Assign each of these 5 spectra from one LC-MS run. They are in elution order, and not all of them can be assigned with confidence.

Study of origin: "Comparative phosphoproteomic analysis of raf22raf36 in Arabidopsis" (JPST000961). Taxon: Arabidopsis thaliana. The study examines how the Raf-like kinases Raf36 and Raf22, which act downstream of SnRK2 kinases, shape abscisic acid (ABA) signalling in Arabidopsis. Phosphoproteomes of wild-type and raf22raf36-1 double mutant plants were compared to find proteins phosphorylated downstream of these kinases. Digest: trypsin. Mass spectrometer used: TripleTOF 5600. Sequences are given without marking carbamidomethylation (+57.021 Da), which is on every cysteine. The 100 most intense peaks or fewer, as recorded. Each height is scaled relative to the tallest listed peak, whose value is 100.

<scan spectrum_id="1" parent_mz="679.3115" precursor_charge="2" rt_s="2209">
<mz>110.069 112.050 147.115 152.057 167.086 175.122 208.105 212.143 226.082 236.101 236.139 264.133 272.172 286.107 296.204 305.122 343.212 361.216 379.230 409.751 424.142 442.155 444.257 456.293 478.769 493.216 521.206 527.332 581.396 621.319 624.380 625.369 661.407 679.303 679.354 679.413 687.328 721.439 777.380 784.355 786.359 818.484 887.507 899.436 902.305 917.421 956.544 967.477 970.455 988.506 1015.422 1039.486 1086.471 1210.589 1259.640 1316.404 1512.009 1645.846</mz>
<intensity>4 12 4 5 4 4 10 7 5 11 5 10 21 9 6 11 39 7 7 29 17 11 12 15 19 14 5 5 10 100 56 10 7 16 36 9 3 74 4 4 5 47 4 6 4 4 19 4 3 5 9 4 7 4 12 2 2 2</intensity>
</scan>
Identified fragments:
175.12: y_1+ +R
272.17: y_2+ +P
343.21: y_3+ +A
456.29: y_4+ +L
527.33: y_5+ +A
624.38: y_6+ +P
721.44: y_7+ +P
361.22: y_7++
818.48: y_8+ +P
409.75: y_8++
286.11: b_3+ +[-17.0265]-QSS
1015.42: b_10+
1086.47: b_11+ +A
887.51: y_9-H3PO4+
967.48: y_9-H2O+
444.26: y_9-H3PO4++
442.16: b_5-H3PO4+
917.42: b_10-H3PO4+
Top hit: [-17.0265]-QSSSS[+79.9663]PPPALAPR
How sure: high

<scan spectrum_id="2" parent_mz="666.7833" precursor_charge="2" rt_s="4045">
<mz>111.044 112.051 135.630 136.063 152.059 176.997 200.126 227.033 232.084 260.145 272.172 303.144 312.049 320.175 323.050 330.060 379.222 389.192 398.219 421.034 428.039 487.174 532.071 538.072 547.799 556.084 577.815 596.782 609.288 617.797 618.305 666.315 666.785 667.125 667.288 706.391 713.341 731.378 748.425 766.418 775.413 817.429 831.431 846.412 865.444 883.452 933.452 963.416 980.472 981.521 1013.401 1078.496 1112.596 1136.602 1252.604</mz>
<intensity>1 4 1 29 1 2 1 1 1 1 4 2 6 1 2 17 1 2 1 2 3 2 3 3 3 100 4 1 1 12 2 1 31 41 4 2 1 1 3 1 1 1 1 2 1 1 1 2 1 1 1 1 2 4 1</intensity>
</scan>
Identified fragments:
272.17: y_2+ +PR
846.41: y_7+
1013.40: y_8+ +S[+79.9663]
320.18: b_2+ +YR
487.17: b_3+ +S[+79.9663]
398.22: y_4-H3PO4+
748.43: y_7-H3PO4+
303.14: b_2-NH3+
389.19: b_3-H3PO4+
963.42: b_8-H3PO4+
617.80: prec-H3PO4++
666.79: prec++
667.29: prec++ isotope
Top hit: YRS[+79.9663]PPRGS[+79.9663]PR
How sure: high

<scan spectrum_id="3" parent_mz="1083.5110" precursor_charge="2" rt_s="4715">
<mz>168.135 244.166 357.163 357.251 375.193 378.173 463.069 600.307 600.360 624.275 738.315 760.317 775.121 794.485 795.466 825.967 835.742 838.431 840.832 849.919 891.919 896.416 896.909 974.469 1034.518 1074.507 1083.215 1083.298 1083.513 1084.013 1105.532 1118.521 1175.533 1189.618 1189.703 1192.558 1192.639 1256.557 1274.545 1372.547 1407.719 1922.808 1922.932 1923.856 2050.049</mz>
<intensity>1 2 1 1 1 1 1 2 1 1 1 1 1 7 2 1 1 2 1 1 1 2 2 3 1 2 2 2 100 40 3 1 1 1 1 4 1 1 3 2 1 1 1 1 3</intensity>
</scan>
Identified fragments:
244.17: y_2+ +PK
357.25: y_3+ +L
600.36: y_6+ +VGS
794.49: y_8+ +PP
1105.53: y_11+ +GSS[+79.9663]
1192.56: y_12+ +S
896.42: y_17++
375.19: b_4+
600.31: b_6+ +PQ
760.32: b_7+ +C
974.47: b_9+ +TL
1118.52: b_11+ +SG
1372.55: b_13+ +SS[+79.9663]
1175.53: y_12-NH3+
1274.55: b_13-H3PO4+
1034.52: prec-H3PO4++
1074.51: prec-H2O++
1083.51: prec++
1084.01: prec++ isotope
Top hit: LSSSPQCTLSGSS[+79.9663]PPVGSLPK
How sure: high
Competing matches: LSSSPQCTLSGS[+79.9663]SPPVGSLPK (very low)
Localization is not certain.

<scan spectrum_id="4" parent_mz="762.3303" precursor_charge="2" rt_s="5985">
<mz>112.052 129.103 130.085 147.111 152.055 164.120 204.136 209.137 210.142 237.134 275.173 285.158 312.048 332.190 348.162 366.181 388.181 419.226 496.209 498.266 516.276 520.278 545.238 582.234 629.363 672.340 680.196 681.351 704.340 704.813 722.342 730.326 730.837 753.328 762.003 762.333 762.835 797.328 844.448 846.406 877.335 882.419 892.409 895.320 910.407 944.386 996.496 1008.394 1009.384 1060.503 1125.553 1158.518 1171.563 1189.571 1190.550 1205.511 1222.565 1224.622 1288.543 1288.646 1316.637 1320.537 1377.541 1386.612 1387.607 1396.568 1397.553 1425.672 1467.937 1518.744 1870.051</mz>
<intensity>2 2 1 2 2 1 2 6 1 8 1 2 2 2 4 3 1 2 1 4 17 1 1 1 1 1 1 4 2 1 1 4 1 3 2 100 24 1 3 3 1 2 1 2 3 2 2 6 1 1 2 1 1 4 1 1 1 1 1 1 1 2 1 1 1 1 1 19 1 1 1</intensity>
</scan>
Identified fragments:
147.11: y_1+ +K
204.14: y_2+ +G
275.17: y_3+ +A
332.19: y_4+ +G
419.23: y_5+ +S
516.28: y_6+ +P
629.36: y_7+ +L
844.45: y_9+ +SQ
1386.61: y_13+
237.13: b_2+ +HV
366.18: b_3+ +E
895.32: b_7+
1008.39: b_8+ +L
1320.54: b_12+
1377.54: b_13+ +G
129.10: y_1-H2O+
130.09: y_1-NH3+
498.27: y_6-H2O+
1060.50: y_11-H3PO4+
1189.57: y_12-H3PO4+
1288.65: y_13-H3PO4+
348.16: b_3-H2O+
582.23: b_5-H3PO4+
797.33: b_7-H3PO4+
910.41: b_8-H3PO4+
944.39: b_8-CH4SO+
1222.57: b_12-H3PO4+
209.14: a_2+
753.33: prec-H2O++
762.33: prec++
210.14: a_2+ isotope
762.84: prec++ isotope
1387.61: y_13+ isotope
Top hit: HVES[+79.9663]M[+15.9949]SQLPSGAGK
How sure: high
Competing matches: HVESM[+15.9949]S[+79.9663]QLPSGAGK (very low)
Localization is not certain.

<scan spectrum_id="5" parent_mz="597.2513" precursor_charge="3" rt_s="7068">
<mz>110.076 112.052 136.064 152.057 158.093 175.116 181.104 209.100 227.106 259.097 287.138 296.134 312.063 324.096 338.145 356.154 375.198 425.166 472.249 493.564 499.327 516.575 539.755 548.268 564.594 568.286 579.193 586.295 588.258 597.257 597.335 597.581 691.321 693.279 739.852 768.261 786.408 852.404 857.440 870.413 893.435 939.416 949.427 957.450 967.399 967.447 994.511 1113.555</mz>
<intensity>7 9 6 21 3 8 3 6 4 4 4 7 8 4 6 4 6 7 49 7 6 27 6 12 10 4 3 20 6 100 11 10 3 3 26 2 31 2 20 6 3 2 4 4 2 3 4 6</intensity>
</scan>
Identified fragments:
175.12: y_1+ +R
375.20: y_3+ +AE
472.25: y_4+ +P
586.30: y_5+ +N
786.41: y_7+ +SI
857.44: y_8+ +A
994.51: y_9+ +H
691.32: y_12++ +EEE
739.85: y_13++ +P
493.56: y_13+++
312.06: b_3+ +SGS[+79.9663]
158.09: y_1-NH3+
287.14: y_2-NH3+
568.29: y_5-H2O+
564.59: prec-H3PO4+++
296.13: int(HAS)
338.15: int(EHA)
693.28: int(PEEEHA)
Top hit: SGS[+79.9663]PEEEHASINPAER
How sure: moderate
Competing matches: S[+79.9663]GSPEEEHASINPAER (very low)
Localization is not certain.